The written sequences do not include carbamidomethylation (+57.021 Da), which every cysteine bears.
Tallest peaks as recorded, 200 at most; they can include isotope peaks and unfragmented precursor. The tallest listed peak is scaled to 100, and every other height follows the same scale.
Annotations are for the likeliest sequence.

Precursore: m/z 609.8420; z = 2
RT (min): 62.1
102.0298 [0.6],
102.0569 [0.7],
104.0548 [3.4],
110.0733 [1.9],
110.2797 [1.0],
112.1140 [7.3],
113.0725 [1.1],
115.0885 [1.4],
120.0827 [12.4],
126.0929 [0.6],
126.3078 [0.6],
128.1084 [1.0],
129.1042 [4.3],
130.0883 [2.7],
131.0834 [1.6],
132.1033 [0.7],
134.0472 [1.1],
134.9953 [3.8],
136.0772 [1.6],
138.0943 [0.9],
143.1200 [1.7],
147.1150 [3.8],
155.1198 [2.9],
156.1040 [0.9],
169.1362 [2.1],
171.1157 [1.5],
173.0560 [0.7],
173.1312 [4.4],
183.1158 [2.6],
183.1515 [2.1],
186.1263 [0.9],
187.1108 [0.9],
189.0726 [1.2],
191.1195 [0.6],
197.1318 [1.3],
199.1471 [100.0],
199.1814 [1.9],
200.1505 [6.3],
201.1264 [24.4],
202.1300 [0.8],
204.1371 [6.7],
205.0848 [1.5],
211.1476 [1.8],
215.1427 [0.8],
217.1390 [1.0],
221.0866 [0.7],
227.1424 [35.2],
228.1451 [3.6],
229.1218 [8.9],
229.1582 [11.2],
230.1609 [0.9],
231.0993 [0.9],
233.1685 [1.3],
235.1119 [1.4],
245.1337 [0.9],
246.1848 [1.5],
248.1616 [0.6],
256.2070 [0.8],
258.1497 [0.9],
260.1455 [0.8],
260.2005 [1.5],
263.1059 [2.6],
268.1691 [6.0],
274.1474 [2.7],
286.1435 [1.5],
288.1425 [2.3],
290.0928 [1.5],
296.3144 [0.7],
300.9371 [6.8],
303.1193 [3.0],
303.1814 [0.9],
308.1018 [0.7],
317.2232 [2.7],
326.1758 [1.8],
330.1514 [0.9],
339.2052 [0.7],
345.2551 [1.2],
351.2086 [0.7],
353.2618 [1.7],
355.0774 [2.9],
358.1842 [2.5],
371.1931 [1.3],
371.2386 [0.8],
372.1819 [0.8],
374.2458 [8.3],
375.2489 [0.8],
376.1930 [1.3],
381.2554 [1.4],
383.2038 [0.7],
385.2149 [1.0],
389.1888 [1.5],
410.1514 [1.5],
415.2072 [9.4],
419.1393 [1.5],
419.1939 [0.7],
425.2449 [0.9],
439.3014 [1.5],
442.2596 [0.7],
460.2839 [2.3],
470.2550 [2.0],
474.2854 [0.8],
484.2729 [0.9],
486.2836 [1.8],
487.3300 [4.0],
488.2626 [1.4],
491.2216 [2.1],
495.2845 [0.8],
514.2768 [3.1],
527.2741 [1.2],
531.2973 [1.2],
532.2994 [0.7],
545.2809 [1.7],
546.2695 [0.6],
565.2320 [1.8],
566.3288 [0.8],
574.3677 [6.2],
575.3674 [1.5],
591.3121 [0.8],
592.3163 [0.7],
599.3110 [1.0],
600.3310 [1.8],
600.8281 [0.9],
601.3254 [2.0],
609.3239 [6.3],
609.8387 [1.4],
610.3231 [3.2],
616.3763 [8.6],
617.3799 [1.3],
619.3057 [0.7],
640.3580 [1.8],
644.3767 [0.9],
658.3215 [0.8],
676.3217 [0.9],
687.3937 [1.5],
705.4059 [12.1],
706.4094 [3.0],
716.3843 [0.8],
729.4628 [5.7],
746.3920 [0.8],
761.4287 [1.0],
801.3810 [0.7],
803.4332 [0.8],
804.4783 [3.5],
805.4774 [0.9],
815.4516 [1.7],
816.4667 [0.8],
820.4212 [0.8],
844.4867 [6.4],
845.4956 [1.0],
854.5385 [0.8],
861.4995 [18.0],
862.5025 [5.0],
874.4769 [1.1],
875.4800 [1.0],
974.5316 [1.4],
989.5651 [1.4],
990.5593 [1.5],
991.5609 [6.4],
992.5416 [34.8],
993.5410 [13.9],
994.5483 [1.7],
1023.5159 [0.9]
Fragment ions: 147.1150 -> y1, 204.1371 -> y2, 317.2232 -> y3, 374.2458 -> y4, 487.3300 -> y5, 574.3677 -> y6, 705.4059 -> y7, 804.4783 -> y8, 861.4995 -> y9, 992.5416 -> y10, 227.1424 -> b2, 358.1842 -> b3, 415.2072 -> b4, 514.2768 -> b5, 129.1042 -> y1-H2O, 130.0883 -> y1-NH3, 186.1263 -> y2-H2O, 187.1108 -> y2-NH3, 687.3937 -> y7-H2O, 974.5316 -> y10-H2O, 488.2626 -> y10-NH3++, 199.1471 -> a2, 486.2836 -> a5, 601.3254 -> precursor-NH3++, 609.8387 -> precursor++, 143.1200 -> internal LG-CO, 171.1157 -> internal LG, 173.1312 -> internal SL-CO, 183.1158 -> internal SL-H2O, 189.0726 -> internal MG, 201.1264 -> internal SL, 217.1390 -> internal IM-CO, 245.1337 -> internal IM, 258.1497 -> internal SLG, 288.1425 -> internal MGV, 389.1888 -> internal MSLG, 104.0548 -> imm M, 200.1505 -> a2 13C, 202.1300 -> internal SL 13C, 228.1451 -> b2 13C, 375.2489 -> y4 13C, 575.3674 -> y6 13C, 706.4094 -> y7 13C, 805.4774 -> y8 13C, 862.5025 -> y9 13C, 993.5410 -> y10 13C, 994.5483 -> y10 13C2
Peptide: [+26.0157]-SIMGVMSLGIGK
Confidence: 80%
Other contenders: none
Measured neutral mass: 1217.669 Da

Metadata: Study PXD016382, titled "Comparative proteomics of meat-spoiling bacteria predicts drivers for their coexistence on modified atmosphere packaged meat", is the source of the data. Sample details: material: bacterial cells; medium: meat simulation medium; time: exponential growth phase. Proteolytic enzyme: trypsin. Spectra were acquired by HCD fragmentation; the instrument was Q Exactive HF-X.